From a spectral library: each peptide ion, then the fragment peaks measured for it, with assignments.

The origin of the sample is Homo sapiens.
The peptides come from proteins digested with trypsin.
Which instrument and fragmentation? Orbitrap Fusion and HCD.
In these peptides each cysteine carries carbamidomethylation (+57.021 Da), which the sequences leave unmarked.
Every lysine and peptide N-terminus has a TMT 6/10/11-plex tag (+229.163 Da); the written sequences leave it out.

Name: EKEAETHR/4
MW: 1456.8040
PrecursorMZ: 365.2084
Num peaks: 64
102.055 47 imm E
104.107 19
110.071 48 imm H
112.087 5 imm R-NH3
116.070 6
143.110 10
156.077 6
156.592 25 y(2)^2
157.125 10
158.092 12 y(1)-NH3
170.121 17
173.457 47
175.119 76 y(1)
176.590 5
184.073 20
207.116 12 y(3)^2
230.170 81 cleaved tag
239.113 6 TH internal
247.197 34
248.180 43
262.633 5 y(4)-H2O^2
272.157 6
272.173 6
272.192 5
272.824 5
282.199 11
294.167 5 y(2)-H2O
295.151 8 y(2)-NH3
295.207 10
301.207 13
312.178 49 y(2)
329.238 11
331.218 8 a(1)
335.149 6
335.667 10
344.241 6
344.741 63
356.202 5
358.739 71 b(2)^2
359.213 20 b(1)
369.199 6
375.236 8
396.198 5 y(3)-NH3
409.262 67
413.225 45 y(3)
422.759 9
423.260 100 b(3)^2
435.776 11
444.781 39
449.774 5 b(4)-H2O^2
458.779 35 b(4)^2
487.310 5 KE internal
490.262 8
507.232 6
509.302 17
523.300 23 b(5)^2
524.261 15 y(4)-H2O
542.268 18 y(4)
567.226 5
595.295 5 y(5)-H2O
613.304 10 y(5)
662.399 5
688.391 5
891.475 5
Estimated confidence: 99%

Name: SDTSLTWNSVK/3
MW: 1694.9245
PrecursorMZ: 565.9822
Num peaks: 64
110.071 5
132.081 5
136.076 4
159.092 93 imm W
170.060 5
173.453 6
173.462 10
175.119 5
186.112 5
187.086 7
202.082 6 NS internal
230.170 21 cleaved tag
248.181 4
257.171 4
260.139 10 TW-CO internal
271.129 5
284.103 11
288.134 7 TW internal
301.129 6 WN internal
370.197 6
375.273 4
376.275 100 y(1)
408.718 6
414.235 4
414.726 5
417.724 10
432.228 11 b(2)
433.297 5
475.344 51 y(2)
487.760 5
501.758 10
513.334 9
533.276 10 b(3)
544.366 7 y(3)-H2O
545.261 14
561.271 4
562.376 68 y(3)
572.363 4
592.314 5 a(4)
602.298 20 b(4)-H2O
620.308 56 b(4)
648.389 6
658.408 12 y(4)-H2O
659.393 27 y(4)-NH3
668.861 9
673.399 11
676.419 66 y(4)
687.388 4
705.399 18 a(5)
715.383 7 b(5)-H2O
725.405 5
733.393 65 b(5)
782.424 8
790.408 14
795.368 4
801.462 4
806.446 9 a(6)
816.430 59 b(6)-H2O
834.441 79 b(6)
845.473 11 y(5)-NH3
862.498 13 y(5)
902.505 5
1002.509 4 b(7)-H2O
1020.524 6 b(7)
Estimated confidence: 99%